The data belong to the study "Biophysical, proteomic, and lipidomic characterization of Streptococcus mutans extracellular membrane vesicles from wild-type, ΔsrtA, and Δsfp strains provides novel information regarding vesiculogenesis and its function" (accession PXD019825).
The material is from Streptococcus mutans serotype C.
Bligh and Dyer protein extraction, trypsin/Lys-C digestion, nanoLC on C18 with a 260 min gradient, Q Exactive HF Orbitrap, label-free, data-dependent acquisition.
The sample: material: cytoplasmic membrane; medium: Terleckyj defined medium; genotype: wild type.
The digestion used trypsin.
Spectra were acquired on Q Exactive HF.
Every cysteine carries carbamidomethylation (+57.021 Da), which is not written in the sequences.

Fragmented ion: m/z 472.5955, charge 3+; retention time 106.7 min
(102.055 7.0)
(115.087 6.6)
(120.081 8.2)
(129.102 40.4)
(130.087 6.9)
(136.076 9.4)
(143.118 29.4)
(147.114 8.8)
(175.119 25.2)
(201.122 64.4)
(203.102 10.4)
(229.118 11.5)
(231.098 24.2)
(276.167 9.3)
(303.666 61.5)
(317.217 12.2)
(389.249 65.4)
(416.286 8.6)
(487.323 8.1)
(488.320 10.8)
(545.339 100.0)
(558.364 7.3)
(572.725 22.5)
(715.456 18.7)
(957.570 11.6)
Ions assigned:
* 175.119 = y1 +R
* 276.167 = y2 +T
* 389.249 = y3 +L
* 488.320 = y4 +V
* 545.339 = y5 +G
* 715.456 = y7 +GL
* 957.570 = y9 +LE
* 229.118 = b2 +DL
* 201.122 = a2
* 203.102 = internal-TE-CO
* 231.098 = internal-TE
* 102.055 = imm(E)
Potential peptides:
1. DLTELEGLGVLTR (prob. 99%)
Monoisotopic mass: 1414.7668 Da
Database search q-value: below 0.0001
From protein: Lactose phosphotransferase system repressor (lacR, P26422)
Organism: Streptococcus mutans
Measured neutral mass: 1414.765 Da
Residues the ladder does not order: D1-L2, T3-E4, L5-E6, G7-L8